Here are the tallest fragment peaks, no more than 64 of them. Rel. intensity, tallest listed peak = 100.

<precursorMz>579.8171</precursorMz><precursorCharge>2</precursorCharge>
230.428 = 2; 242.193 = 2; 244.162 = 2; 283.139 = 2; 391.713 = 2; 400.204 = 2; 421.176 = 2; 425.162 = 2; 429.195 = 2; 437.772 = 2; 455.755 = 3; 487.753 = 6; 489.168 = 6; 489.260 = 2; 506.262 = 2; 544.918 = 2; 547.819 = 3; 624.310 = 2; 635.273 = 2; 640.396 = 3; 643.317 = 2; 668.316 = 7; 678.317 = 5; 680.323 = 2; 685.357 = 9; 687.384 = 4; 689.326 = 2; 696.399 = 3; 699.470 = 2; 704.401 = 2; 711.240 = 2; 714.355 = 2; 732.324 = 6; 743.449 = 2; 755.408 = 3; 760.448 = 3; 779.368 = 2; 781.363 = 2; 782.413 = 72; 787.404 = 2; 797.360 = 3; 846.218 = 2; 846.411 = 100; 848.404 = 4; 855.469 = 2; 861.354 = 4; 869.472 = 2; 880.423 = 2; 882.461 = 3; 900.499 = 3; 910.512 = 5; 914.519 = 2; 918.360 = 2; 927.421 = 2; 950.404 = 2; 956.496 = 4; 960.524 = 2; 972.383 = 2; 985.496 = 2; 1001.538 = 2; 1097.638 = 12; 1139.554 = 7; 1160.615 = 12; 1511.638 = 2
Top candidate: ALKPANM[+15.9949]LER
Confidence: 0.90
Not ruled out: none
Modified residues: oxidation on M7
Precursor error: -2.6 ppm
Share of listed intensity explained: 56%
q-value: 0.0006
Organism: Homo sapiens
Observed mass: 1157.620 Da
Order taken from the database: A1-L2, P4-A5, N6-L8, E9-R10
Fragment annotation:
230.428 = 2 "unassigned"; 242.193 = 2 "unassigned"; 244.162 = 2 "unassigned"; 283.139 = 2 "int(PAN)"; 391.713 = 2 "unassigned"; 400.204 = 2 "unassigned"; 421.176 = 2 "unassigned"; 425.162 = 2 "unassigned"; 429.195 = 2 "unassigned"; 437.772 = 2 "unassigned"; 455.755 = 3 "unassigned"; 487.753 = 6 "y8²⁺"; 489.168 = 6 "unassigned"; 489.260 = 2 "unassigned"; 506.262 = 2 "unassigned"; 544.918 = 2 "unassigned"; 547.819 = 3 "precursor-CH4SO²⁺"; 624.310 = 2 "unassigned"; 635.273 = 2 "unassigned"; 640.396 = 3 "unassigned"; 643.317 = 2 "unassigned"; 668.316 = 7 "unassigned"; 678.317 = 5 "y5"; 680.323 = 2 "unassigned"; 685.357 = 9 "unassigned"; 687.384 = 4 "unassigned"; 689.326 = 2 "unassigned"; 696.399 = 3 "unassigned"; 699.470 = 2 "unassigned"; 704.401 = 2 "unassigned"; 711.240 = 2 "unassigned"; 714.355 = 2 "unassigned"; 732.324 = 6 "y6-NH3"; 743.449 = 2 "unassigned"; 755.408 = 3 "unassigned"; 760.448 = 3 "unassigned"; 779.368 = 2 "unassigned"; 781.363 = 2 "unassigned"; 782.413 = 72 "y7-CH4SO"; 787.404 = 2 "unassigned"; 797.360 = 3 "unassigned"; 846.218 = 2 "unassigned"; 846.411 = 100 "y7"; 848.404 = 4 "unassigned"; 855.469 = 2 "b8"; 861.354 = 4 "unassigned"; 869.472 = 2 "unassigned"; 880.423 = 2 "unassigned"; 882.461 = 3 "unassigned"; 900.499 = 3 "unassigned"; 910.512 = 5 "y8-CH4SO"; 914.519 = 2 "unassigned"; 918.360 = 2 "unassigned"; 927.421 = 2 "unassigned"; 950.404 = 2 "unassigned"; 956.496 = 4 "y8-H2O"; 960.524 = 2 "unassigned"; 972.383 = 2 "unassigned"; 985.496 = 2 "unassigned"; 1001.538 = 2 "unassigned"; 1097.638 = 12 "unassigned"; 1139.554 = 7 "unassigned"; 1160.615 = 12 "unassigned"; 1511.638 = 2 "unassigned"

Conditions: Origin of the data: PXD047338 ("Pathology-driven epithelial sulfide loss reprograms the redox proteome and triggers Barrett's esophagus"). Taxonomy: Homo sapiens. Sample details: material: esophageal biopsy. The protease here was trypsin. Instrument for these spectra: timsTOF Pro 2.